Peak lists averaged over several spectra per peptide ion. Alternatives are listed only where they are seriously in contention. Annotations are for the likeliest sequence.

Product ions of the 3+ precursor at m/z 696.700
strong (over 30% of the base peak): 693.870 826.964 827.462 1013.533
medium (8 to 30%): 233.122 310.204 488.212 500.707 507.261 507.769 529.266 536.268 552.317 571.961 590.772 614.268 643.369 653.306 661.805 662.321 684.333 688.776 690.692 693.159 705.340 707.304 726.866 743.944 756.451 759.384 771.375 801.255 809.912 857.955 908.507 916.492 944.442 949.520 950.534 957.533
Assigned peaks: 1013.53 y9+ | 693.87 y12++ | 944.44 b8-H2O+ | 684.33 b6-H2O+ | 690.69 precursor-H2O+++ | 756.45 y7+ | 507.26 y9++ | 916.49 y8+ | 643.37 y6+ | 759.38 y13++ | 507.77 y9++ 13C | 809.91 y14++ | 488.21 C[+57.0215]LDV internal | 857.96 y15-NH3++
Hits: {"QVELTMPYLPC[+57.0215]LDVGKPK": 0.90}
Mods: carbamidomethylation on C11
Share of listed intensity explained: 46%
Stretches of unproven order: Q1-L4, P7-L9, D13-K18

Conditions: The sample was taken from Zea mays. Fragmentation type: CID.